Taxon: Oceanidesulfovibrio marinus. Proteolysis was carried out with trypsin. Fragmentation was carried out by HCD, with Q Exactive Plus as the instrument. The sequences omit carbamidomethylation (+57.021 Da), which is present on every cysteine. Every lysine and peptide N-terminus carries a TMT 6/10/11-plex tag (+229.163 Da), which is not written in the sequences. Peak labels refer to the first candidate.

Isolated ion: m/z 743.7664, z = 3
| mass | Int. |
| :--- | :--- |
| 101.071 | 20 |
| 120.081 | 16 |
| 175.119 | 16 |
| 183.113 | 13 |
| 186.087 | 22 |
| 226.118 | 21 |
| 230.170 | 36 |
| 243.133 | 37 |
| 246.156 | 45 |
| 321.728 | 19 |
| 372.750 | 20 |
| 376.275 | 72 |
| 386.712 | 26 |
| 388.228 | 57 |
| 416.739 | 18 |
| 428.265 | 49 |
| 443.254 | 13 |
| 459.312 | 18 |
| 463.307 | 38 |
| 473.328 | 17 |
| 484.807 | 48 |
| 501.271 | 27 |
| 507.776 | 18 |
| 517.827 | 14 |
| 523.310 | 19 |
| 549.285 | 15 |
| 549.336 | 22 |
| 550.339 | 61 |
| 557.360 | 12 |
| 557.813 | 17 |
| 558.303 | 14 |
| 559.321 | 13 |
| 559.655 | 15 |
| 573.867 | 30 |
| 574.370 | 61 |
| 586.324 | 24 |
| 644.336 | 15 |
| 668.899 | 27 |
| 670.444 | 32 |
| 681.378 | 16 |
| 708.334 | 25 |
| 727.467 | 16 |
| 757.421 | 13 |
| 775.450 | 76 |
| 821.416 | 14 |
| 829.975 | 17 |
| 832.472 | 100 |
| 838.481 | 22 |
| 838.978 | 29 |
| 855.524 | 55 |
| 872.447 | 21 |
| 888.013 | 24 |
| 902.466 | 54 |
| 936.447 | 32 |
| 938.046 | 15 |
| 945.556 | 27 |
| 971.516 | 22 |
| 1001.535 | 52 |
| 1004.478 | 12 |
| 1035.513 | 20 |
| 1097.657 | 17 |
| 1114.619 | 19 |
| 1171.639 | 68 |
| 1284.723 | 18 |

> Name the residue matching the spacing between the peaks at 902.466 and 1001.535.
The peaks are 99.069 apart, matching valine (V) with residue mass 99.068.

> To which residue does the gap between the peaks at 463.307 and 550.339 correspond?
Gap 87.032: serine (S), residue mass 87.032.

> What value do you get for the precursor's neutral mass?
The expression (m/z − 1.00728) × 3 evaluates to 2228.277 Da.

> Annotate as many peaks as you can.
376.275: y1
463.307: y2
550.339: y3
775.450: y5
388.228: y5(2+)
832.472: y6
416.739: y6(2+)
945.556: y7
902.466: b6
1001.535: b7
1114.619: b8
1171.639: b9
1284.723: b10
1097.657: y9-H2O
101.071: Q immonium
230.170: intact tag

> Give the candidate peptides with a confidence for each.
#1 LVTQ(deam)DDVLGIIGPQSSK | 0.90